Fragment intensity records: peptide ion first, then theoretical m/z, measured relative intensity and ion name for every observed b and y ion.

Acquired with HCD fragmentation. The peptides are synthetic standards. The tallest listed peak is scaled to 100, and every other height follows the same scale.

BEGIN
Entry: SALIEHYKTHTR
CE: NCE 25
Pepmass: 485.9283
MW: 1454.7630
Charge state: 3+
MZ	Int.	annotation
159.076	18.09	b2
175.119	0.72	y1
207.116	0.40	y3++
257.640	1.44	y4++
272.160	8.58	b3
276.167	0.70	y2
321.688	0.67	y5++
385.245	1.01	b4
403.219	2.30	y6++
413.226	1.69	y3
471.749	10.61	y7++
471.756	10.61	b8++
514.273	4.30	y4
522.280	0.33	b9++
536.270	23.66	y8++
590.809	0.32	b10++
592.812	56.84	y9++
642.368	2.54	y5
649.354	100.00	y10++
651.346	0.64	b6
684.873	9.07	y11++
805.432	2.75	y6
814.409	0.39	b7
942.490	0.96	y7
942.504	0.96	b8
1071.533	0.45	y8
END

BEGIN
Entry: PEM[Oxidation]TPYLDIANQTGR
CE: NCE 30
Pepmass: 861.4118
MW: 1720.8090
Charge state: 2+
MZ	Int.	annotation
175.119	4.65	y1
227.103	22.45	b2
232.140	4.57	y2
333.188	4.60	y3
374.138	33.62	b3
461.247	2.94	y4
475.186	28.12	b4
575.290	11.99	y5
624.323	11.38	y11++
646.327	15.84	y6
759.411	21.09	y7
874.438	28.42	y8
963.413	4.27	b8
987.522	16.03	y9
1150.585	13.92	y10
1247.638	100.00	y11
1348.686	20.48	y12
1495.721	5.94	y13
END

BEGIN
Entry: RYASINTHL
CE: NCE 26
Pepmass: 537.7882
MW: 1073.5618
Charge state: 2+
MZ	Int.	annotation
132.102	0.76	y1
269.161	36.74	y2
296.166	0.50	b5++
320.172	0.71	b2
353.188	2.12	b6++
370.208	9.01	y3
391.209	1.22	b3
403.711	6.06	b7++
472.241	100.00	b8++
478.241	2.52	b4
484.251	6.10	y4
591.325	7.24	b5
597.336	1.02	y5
684.367	1.24	y6
705.368	19.15	b6
755.405	1.01	y7
806.416	63.04	b7
918.468	2.17	y8
943.474	1.80	b8
END

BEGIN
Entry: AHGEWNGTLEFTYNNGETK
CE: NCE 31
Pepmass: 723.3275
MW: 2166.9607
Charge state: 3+
MZ	Int.	annotation
147.113	24.39	y1
209.103	39.97	b2
248.160	33.79	y2
266.125	9.00	b3
348.148	8.47	b6++
376.659	6.74	b7++
377.203	3.99	y3
395.167	29.05	b4
413.190	9.86	y7++
427.183	10.83	b8++
434.225	25.66	y4
463.714	4.46	y8++
483.725	2.85	b9++
537.249	5.37	y9++
548.267	30.69	y5
581.247	19.26	b5
662.310	70.56	y6
672.304	3.13	b12++
695.290	23.32	b6
752.311	31.42	b7
825.374	100.00	y7
853.359	59.18	b8
887.408	2.20	y15++
926.421	95.17	y8
966.443	30.69	b9
1073.490	66.16	y9
1095.485	46.95	b10
1202.532	34.20	y10
1242.554	7.14	b11
1315.616	8.64	y11
1343.601	2.05	b12
END

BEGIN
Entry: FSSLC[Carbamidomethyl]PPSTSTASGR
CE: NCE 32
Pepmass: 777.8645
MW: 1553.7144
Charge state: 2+
MZ	Int.	annotation
175.119	1.00	y1
235.108	3.42	b2
319.172	1.82	y3
322.140	4.75	b3
390.210	0.77	y4
432.215	5.29	y9++
435.224	3.59	b4
480.741	40.67	y10++
491.257	0.66	y5
560.756	5.46	y11++
578.289	3.66	y6
595.254	1.73	b5
679.337	3.07	y7
766.369	3.84	y8
863.422	14.51	y9
960.474	100.00	y10
1120.505	20.06	y11
1233.589	1.79	y12
END

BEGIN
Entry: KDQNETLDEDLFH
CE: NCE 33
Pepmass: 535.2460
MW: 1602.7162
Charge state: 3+
MZ	Int.	annotation
156.077	100.00	y1
208.618	0.67	y3++
243.619	0.69	b4++
244.129	7.75	b2
266.132	0.46	y4++
303.145	50.10	y2
308.140	6.74	b5++
358.664	6.54	b6++
372.188	6.57	b3
388.167	0.65	y6++
415.206	0.49	b7++
416.229	13.26	y3
444.709	1.01	y7++
486.231	13.04	b4
531.256	21.72	y4
615.273	24.60	b5
660.299	17.05	y5
716.321	27.03	b6
775.326	42.82	y6
829.405	3.97	b7
888.410	9.32	y7
944.432	3.43	b8
989.457	1.74	y8
END

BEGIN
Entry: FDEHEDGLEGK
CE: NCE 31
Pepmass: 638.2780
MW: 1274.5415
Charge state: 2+
MZ	Int.	annotation
147.113	22.85	y1
204.134	100.00	y2
263.103	31.91	b2
333.177	23.14	y3
392.145	4.92	b3
442.709	65.53	y8++
503.282	27.73	y5
507.230	46.22	y9++
529.204	22.81	b4
564.744	50.98	y10++
618.309	29.05	y6
658.247	25.29	b5
747.352	58.40	y7
773.274	20.74	b6
830.295	24.78	b7
884.411	38.57	y8
943.379	33.52	b8
1013.453	14.87	y9
1072.422	31.84	b9
1128.480	11.51	y10
1129.443	12.68	b10
END

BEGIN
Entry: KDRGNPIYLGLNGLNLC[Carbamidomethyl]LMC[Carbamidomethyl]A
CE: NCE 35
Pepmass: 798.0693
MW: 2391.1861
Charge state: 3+
MZ	Int.	annotation
244.129	7.89	b2
250.086	100.00	y2
381.126	18.09	y3
391.219	9.07	b7++
472.751	4.79	b8++
529.293	5.39	b9++
557.804	5.62	b10++
571.295	11.29	b5
614.346	7.92	b11++
671.367	7.24	b12++
699.878	23.43	b13++
756.420	9.78	b14++
781.432	12.83	b7
813.442	38.92	b15++
869.984	13.76	b16++
944.495	16.20	b8
949.999	12.90	b17++
1006.541	9.19	b18++
1057.579	13.87	b9
END

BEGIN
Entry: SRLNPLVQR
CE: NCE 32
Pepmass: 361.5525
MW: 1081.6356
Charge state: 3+
MZ	Int.	annotation
175.119	61.18	y1
244.140	6.57	b2
303.178	15.37	y2
402.246	71.53	y3
471.267	100.00	b4
515.330	16.37	y4
END